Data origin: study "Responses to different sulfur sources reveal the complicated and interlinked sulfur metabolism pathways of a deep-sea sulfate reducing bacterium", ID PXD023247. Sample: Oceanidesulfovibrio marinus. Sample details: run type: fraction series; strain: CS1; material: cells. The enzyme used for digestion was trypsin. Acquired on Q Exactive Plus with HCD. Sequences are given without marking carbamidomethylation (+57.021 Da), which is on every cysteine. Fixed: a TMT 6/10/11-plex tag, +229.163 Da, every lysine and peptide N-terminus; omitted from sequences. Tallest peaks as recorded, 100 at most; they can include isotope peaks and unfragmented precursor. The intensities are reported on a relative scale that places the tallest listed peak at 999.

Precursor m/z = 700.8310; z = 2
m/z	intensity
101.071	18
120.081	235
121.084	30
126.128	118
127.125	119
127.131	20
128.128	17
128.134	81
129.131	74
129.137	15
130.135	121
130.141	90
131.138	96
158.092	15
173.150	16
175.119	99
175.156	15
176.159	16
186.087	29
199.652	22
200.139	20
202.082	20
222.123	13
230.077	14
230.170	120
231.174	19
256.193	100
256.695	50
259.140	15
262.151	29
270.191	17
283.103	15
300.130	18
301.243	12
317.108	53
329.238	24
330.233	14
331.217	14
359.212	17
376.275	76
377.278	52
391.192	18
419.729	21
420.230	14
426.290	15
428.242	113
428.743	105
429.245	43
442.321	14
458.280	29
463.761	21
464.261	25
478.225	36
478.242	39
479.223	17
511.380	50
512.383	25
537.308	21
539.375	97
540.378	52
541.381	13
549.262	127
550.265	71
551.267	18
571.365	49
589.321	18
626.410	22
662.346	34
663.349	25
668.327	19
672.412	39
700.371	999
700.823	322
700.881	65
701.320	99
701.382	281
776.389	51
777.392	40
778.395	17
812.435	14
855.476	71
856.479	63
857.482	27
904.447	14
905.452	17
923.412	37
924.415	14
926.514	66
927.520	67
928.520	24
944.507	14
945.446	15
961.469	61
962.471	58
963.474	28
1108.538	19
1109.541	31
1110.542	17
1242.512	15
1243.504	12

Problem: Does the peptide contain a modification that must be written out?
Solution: No, nothing to report.

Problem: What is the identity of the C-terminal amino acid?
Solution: R = arginine.

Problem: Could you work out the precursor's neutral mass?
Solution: Applying (m/z − 1.00728) × 2 yields 1399.647 Da.

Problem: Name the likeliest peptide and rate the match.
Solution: ENFGMDAMTR, probability 98%

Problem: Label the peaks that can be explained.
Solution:
- 120.081: imm. F
- 121.084: imm. F isotope
- 126.128: tag reporter
- 127.125: tag reporter
- 127.131: tag reporter
- 128.128: tag reporter
- 128.134: tag reporter
- 129.131: tag reporter
- 129.137: tag reporter
- 130.135: tag reporter
- 130.141: tag reporter
- 131.138: tag reporter
- 158.092: y_1-NH3
- 175.119: y_1
- 230.170: intact tag
- 231.174: intact tag isotope
- 259.140: y_2-NH3
- 331.217: a_1
- 359.212: b_1
- 478.242: y_4
- 700.823: precursor++
- 701.320: precursor++ isotope
- 923.412: b_6
- 924.415: b_6 isotope

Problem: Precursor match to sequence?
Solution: Compared with the calculated m/z (700.8286), the error amounts to +3.4 ppm.